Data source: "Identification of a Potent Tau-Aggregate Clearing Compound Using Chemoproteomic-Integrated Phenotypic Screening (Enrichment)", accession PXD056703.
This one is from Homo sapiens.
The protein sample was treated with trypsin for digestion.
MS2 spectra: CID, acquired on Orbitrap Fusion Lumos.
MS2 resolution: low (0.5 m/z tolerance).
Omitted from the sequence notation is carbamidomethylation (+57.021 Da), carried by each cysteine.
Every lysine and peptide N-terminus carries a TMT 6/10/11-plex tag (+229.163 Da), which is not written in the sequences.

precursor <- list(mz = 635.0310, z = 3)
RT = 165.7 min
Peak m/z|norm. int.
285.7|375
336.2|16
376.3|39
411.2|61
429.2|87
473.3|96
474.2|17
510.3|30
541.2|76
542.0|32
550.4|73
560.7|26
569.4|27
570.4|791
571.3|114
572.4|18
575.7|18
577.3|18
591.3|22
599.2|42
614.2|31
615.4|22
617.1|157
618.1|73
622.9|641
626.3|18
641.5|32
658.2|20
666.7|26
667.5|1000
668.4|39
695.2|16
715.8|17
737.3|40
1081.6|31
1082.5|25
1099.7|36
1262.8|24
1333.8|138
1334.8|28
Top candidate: VFLDFFTYAPPK [0.99]
Molecular formula: C90[13C]8H141N15[15N]2O21 | Calculated mass: 1902.0697 Da | Mass error: +0.8 ppm | Matched intensity: 79% | Cleavages seen: 5 of 11 | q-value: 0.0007 | From protein: Pumilio homolog 3 (PUM3, Q15397) | Protein positions: 331-342 | Taxon: Homo sapiens | Precursor neutral mass: 1902.071 Da | Order not fixed by the main ion series: V1-T7
Interpreted peaks:
mz,ion
285.7,y3(2+)
376.3,y1
473.3,y2
474.2,y2 iso1
550.4,b7(2+)
570.4,y3
571.3,y3 iso1
591.3,y8-H2O(2+)
622.9,b8-H2O(2+)
641.5,y4
667.5,b9(2+)
1081.6,b7-H2O
1082.5,b7-H2O iso1
1099.7,b7
1262.8,b8
1333.8,b9
1334.8,b9 iso1